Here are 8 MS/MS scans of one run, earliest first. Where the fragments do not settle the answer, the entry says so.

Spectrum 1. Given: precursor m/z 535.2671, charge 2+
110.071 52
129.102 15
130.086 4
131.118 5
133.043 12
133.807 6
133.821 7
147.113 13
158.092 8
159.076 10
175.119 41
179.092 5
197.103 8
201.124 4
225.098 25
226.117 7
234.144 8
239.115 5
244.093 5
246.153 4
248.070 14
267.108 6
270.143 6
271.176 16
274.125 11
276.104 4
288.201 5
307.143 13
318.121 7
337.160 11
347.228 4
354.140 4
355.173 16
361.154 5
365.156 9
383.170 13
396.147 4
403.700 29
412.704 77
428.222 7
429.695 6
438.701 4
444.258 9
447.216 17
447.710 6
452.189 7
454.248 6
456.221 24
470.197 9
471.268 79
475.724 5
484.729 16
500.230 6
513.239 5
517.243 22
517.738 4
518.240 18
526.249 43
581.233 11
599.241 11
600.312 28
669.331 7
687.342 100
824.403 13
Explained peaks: none
Candidate peptides: unassigned
Seems to contain ions of: TGSHSEPQAR (2+), giving b2 159.08, y1 175.12, b4 383.17, b5 470.20, y4 471.27, b6 599.24, y5 600.31, y6 687.34, y7 824.40

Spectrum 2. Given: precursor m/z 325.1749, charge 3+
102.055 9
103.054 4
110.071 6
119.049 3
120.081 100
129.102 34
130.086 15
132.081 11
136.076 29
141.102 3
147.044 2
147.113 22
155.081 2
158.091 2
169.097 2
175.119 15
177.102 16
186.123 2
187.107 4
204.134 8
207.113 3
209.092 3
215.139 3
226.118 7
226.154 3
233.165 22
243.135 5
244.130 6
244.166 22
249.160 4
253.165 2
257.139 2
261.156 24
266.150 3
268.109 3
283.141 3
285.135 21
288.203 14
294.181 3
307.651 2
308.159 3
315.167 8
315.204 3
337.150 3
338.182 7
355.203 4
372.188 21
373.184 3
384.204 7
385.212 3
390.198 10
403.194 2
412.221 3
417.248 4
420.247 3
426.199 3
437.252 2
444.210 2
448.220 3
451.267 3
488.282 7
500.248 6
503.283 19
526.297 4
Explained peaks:
  129.10 y1-H2O
  130.09 y1-NH3
  147.11 y1
  226.15 y2-H2O
  244.13 b4++
  244.17 y2
  308.16 b5++
Candidate peptides:
- DSKRQDPK (less likely, 30%)
- AAQTQNRGK (less likely, 10%)
More than one peptide fits the precursor and some of the fragments.

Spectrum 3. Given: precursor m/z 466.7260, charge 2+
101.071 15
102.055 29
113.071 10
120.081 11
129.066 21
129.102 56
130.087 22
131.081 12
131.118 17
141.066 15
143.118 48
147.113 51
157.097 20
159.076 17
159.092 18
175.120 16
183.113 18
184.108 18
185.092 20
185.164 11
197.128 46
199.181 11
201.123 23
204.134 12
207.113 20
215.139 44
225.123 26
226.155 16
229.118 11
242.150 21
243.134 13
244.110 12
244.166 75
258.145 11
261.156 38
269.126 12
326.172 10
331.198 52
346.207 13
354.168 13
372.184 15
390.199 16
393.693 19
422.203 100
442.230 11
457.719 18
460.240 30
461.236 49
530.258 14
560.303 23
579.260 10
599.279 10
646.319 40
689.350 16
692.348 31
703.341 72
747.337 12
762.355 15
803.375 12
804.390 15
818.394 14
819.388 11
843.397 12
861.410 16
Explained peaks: none
Candidate peptides: no peptide assigned

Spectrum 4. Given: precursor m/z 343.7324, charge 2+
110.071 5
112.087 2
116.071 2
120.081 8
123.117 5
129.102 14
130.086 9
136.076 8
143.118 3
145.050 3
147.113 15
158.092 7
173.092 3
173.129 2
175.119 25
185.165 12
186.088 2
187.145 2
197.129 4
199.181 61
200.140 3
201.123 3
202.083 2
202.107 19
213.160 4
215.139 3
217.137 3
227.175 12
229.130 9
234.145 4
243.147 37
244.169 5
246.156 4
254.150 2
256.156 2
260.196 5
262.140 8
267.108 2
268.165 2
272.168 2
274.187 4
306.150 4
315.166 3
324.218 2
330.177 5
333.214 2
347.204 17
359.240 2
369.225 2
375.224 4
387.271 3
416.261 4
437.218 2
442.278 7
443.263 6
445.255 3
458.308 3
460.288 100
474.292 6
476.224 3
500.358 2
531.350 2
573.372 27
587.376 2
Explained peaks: none
Candidate peptides: unassigned

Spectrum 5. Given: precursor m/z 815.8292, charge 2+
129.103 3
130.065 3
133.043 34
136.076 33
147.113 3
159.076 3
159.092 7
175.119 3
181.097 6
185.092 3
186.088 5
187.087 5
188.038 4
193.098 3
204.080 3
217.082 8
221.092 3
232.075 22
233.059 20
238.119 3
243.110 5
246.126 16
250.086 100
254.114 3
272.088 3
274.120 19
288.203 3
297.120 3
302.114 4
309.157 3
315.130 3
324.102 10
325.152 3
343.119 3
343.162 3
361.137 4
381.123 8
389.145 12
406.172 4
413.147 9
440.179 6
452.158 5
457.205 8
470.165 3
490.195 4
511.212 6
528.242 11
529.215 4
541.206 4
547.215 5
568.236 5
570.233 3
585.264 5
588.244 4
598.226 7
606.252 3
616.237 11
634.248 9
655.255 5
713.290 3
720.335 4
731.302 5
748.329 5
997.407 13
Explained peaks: none
Candidate peptides: no confident match

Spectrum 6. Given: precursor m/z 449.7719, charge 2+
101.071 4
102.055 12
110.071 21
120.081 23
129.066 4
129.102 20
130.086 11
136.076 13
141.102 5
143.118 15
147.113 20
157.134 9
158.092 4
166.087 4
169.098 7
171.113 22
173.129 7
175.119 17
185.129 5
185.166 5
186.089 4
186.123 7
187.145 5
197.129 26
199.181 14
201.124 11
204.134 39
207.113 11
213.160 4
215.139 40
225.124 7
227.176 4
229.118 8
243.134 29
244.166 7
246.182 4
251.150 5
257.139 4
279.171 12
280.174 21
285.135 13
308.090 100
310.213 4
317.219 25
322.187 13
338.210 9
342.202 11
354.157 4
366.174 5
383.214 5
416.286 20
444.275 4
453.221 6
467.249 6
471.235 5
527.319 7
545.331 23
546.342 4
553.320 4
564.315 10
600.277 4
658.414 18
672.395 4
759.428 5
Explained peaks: none
Candidate peptides: no confident match

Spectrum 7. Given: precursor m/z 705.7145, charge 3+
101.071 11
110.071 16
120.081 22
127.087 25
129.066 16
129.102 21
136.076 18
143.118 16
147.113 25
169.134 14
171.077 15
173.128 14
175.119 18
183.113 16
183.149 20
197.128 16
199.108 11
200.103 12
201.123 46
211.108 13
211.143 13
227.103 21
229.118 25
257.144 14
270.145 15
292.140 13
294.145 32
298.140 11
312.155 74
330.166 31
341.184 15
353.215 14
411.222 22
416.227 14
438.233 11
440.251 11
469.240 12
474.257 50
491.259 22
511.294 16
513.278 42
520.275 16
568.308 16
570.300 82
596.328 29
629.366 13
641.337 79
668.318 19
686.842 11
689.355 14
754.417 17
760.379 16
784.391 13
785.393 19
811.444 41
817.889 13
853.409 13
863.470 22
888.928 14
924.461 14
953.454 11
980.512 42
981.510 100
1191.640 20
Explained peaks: none
Candidate peptides: not identified

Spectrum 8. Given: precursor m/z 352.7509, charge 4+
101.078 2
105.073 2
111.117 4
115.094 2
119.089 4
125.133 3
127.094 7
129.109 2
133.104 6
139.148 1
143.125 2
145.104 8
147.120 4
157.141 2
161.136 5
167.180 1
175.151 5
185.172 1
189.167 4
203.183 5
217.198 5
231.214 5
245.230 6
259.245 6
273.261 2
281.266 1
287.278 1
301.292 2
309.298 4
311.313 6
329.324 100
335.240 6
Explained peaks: none
Candidate peptides: no confident match

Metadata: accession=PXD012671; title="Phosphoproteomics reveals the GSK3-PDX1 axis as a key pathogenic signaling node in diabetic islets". The study covers Homo sapiens and Mus musculus. The sample: material: pancreatic islets. Proteins were digested with trypsin. The instrument was Q Exactive, and the fragmentation method was HCD.